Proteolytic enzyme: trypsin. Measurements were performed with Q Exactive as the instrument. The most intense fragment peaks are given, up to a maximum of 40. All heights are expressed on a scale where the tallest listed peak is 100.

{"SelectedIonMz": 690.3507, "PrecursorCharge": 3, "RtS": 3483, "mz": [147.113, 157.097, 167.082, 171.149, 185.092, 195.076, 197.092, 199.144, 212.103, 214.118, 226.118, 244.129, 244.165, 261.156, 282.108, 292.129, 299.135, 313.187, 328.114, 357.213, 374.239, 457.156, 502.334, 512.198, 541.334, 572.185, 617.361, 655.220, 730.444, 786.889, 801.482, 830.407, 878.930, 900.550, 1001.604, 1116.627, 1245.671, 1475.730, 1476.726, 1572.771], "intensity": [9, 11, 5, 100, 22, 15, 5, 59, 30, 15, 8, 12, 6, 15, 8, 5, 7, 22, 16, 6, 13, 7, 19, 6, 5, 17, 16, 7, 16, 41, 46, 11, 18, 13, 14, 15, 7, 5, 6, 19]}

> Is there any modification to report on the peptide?
No.

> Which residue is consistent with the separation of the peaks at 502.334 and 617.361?
The residue mass of aspartate (D) is 115.027, which matches the gap of 115.027.

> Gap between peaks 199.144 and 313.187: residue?
The gap amounts to 114.043; the matching residue is asparagine (N) at residue mass 114.043.

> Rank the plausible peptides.
VVNPSPDDEDTVAIDKLNK (confidence 0.99)

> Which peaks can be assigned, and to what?
147.113 y1, 157.097 PS-CO internal, 167.082 PS-H2O internal, 171.149 a2, 185.092 PS internal, 199.144 b2, 212.103 NP internal, 214.118 VN internal, 244.129 y2-NH3, 261.156 y2, 299.135 NPS internal, 313.187 b3, 328.114 PDD internal, 357.213 y3-NH3, 374.239 y3, 457.156 PDDE internal, 502.334 y4, 512.198 PSPDD internal, 572.185 PDDED internal, 617.361 y5, 730.444 y6, 786.889 y14^2, 801.482 y7, 830.407 y15^2, 878.930 y16^2, 900.550 y8, 1001.604 y9, 1116.627 y10, 1245.671 y11, 1475.730 y13, 1476.726 y13 M+1, 1572.771 y14

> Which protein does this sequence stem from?
Catechol-O-methyltransferase domain containing 1 (A0A8P4KNX4), residues 225 to 243; the same sequence is also encoded elsewhere (other genes: 3).

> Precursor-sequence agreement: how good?
Error -1.0 ppm vs. calculated m/z 690.3514.